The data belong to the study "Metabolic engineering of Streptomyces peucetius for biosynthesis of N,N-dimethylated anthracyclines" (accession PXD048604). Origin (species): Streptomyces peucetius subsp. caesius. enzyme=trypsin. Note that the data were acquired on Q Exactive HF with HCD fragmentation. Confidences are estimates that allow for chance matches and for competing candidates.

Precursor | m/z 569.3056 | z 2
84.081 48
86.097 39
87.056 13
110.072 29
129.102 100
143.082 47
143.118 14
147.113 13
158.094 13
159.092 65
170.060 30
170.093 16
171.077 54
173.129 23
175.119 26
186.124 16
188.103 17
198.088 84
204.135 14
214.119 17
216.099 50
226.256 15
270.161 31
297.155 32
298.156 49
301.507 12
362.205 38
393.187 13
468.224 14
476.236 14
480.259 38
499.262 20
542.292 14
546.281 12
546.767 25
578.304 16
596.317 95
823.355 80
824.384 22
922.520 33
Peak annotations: 84.081 immonium K-17; 86.097 immonium L/I; 87.056 a1; 110.072 immonium H; 129.102 y1-18; 147.113 y1; 186.124 y2-18; 188.103 a2; 198.088 b2-18; 204.135 y2; 216.099 b2; 297.155 b3-18; 362.205 y4; 393.187 internal PHGT; 499.262 y5; 542.292 b5; 578.304 y6-18; 596.317 y6; 922.520 y9
Suggested sequence: [+57.0215]-GTVNLPHGTGK
ID confidence: 0.55